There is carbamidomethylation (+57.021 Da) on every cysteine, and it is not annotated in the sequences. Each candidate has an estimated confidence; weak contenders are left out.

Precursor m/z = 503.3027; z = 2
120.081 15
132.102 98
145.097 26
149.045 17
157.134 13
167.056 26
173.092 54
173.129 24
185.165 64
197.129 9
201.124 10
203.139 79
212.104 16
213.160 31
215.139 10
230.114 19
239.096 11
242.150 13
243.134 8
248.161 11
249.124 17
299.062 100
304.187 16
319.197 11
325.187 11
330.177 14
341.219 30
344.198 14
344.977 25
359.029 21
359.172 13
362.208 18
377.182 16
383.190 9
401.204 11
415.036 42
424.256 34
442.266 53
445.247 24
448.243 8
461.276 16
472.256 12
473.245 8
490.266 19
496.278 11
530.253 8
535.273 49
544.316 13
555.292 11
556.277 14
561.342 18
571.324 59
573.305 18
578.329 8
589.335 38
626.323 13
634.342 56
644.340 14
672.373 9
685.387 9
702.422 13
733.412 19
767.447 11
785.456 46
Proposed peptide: VIQTFITAL (prob. 99%)
Elemental formula: C48H80N10O13
Calculated mass: 1004.5906 Da
Error: +0.2 ppm
Organism: Trichoplusia ni
Stretches of unproven order: V1-I2
Fragment assignments:
m/z 132.102: y1
m/z 203.139: y2
m/z 185.165: a2
m/z 571.324: b5-H2O
m/z 442.266: b4
m/z 785.456: b7-H2O
m/z 589.335: b5
m/z 424.256: b4-H2O
m/z 213.160: b2
m/z 341.219: b3
m/z 490.266: internal IQTF
m/z 362.208: internal TFI
m/z 561.342: a5
m/z 304.187: y3
m/z 377.182: internal QTF
m/z 120.081: imm. F
m/z 344.198: internal TFI-H2O
m/z 702.422: b6
m/z 359.172: internal QTF-H2O
m/z 685.387: b6-NH3

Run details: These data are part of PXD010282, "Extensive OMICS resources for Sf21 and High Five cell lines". Organisms in this study: Spodoptera frugiperda and Trichoplusia ni. The sample: strain: High Five; material: cells; extract: tryptic peptides, high pH reversed-phase prefractionated; method: MaxQuant Andromeda peak list, HCD FTMS. Proteins were cut into peptides with trypsin. The software merged each recognised isotope cluster into one peak at charge 1.